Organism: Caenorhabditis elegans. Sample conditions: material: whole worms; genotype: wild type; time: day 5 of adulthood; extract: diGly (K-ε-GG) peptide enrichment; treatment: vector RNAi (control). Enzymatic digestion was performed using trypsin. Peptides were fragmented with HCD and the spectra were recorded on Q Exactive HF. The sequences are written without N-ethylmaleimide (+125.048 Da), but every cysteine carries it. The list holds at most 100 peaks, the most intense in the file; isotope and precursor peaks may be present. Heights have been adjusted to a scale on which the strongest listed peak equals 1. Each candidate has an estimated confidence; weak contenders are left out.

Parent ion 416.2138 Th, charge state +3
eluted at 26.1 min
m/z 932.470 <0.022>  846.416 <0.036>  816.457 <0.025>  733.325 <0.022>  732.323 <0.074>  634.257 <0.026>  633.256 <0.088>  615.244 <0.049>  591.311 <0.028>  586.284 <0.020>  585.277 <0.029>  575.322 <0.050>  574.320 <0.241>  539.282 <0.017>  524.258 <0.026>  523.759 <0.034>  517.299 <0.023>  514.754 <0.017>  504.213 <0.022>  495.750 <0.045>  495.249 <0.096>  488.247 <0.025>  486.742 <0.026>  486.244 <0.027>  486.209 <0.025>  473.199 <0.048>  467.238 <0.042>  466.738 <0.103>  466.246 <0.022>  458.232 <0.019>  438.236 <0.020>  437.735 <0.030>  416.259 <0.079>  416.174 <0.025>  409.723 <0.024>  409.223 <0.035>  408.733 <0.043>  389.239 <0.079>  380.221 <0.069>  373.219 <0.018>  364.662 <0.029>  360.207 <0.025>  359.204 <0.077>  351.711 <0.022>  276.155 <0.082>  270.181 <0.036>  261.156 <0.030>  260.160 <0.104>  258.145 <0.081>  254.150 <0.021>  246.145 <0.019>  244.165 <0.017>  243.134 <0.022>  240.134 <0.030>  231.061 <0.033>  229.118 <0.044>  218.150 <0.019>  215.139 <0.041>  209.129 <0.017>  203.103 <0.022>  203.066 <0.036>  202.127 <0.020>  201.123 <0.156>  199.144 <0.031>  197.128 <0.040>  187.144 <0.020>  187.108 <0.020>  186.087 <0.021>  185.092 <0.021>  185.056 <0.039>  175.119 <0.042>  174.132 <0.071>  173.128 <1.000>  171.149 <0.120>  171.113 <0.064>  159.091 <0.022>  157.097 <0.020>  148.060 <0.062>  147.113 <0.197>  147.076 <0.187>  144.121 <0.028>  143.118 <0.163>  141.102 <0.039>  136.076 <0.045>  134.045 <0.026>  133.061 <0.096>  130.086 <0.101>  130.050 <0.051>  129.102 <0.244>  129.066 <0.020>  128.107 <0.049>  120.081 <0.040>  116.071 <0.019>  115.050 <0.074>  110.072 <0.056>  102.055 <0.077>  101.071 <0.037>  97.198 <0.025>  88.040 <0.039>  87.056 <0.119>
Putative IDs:
  SIDDK[GG]GQLEK 0.99
Formula: C51H87N15O21 | Monoisotopic mass: 1245.6201 Da | Matched intensity: 46% | Bonds covered: 8 of 9 | Order taken from the database: S1-I2
Peak labels: 173.128 a2, 129.102 y1-H2O, 574.320 y5, 147.113 y1, 201.123 b2, 130.086 y1-NH3, 276.155 y2, 258.145 y2-H2O, 389.239 y3, 102.055 immonium E, 174.132 a2 13C, 575.322 y5 13C, 473.199 DDK[GG] internal, 408.733 y6++, 88.040 immonium D, 101.071 immonium Q, 523.759 y8++, 486.244 b8++, 486.742 b8++ 13C, 524.258 y8++ 13C, 816.457 y6, 517.299 y4, 466.246 y7++, 202.127 b2 13C, 586.284 IDDK[GG] internal, 514.754 y8-H2O++